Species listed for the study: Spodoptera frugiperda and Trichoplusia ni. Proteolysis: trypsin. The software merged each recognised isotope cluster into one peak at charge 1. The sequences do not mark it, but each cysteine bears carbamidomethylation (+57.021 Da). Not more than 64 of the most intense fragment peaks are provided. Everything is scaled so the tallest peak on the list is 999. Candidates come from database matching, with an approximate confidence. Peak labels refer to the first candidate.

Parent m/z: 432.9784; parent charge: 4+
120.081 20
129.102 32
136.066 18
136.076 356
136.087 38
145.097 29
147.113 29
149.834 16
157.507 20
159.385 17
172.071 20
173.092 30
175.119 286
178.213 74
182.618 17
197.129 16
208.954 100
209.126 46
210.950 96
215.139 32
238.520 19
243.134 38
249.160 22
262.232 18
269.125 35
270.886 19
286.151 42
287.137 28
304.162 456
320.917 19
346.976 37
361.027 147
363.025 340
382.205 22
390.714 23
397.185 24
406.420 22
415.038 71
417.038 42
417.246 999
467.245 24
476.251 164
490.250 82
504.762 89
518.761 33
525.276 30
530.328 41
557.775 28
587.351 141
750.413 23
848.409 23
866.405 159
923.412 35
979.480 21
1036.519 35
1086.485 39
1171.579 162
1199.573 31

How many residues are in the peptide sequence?
15 amino acid residues.

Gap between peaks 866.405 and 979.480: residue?
The residue mass of leucine or isoleucine (L/I) is 113.084, which matches the gap of 113.075.

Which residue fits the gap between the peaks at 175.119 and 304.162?
The interval measures 129.043 and matches glutamate (E), residue mass 129.043.

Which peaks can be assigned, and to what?
136.076 is immonium Y; 145.097 is a2; 173.092 is b2; 175.119 is y1; 209.126 is y3^2+; 215.139 is int EI-CO; 243.134 is int EI; 286.151 is y2-H2O; 287.137 is y2-NH3; 304.162 is y2; 397.185 is b4; 417.246 is y3; 490.250 is b9^2+; 525.276 is b5; 530.328 is y4; 587.351 is y5; 750.413 is y6; 866.405 is b8; 979.480 is b9; 1171.579 is a11; 1199.573 is b11

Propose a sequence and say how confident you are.
ATSHKPDEIYGIIER - 99%

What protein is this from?
mRNA m(6)A methyltransferase (LOC118277280, A0A9R0DSI7, Spodoptera frugiperda), residues 492 to 506 (other genes whose proteins hold it: 3).

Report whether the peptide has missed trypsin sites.
None were missed.

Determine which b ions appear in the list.
b2, b4, b5, b8, b9 and b11.

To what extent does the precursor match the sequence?
The calculated m/z comes out at 432.9783, for an error of +0.1 ppm.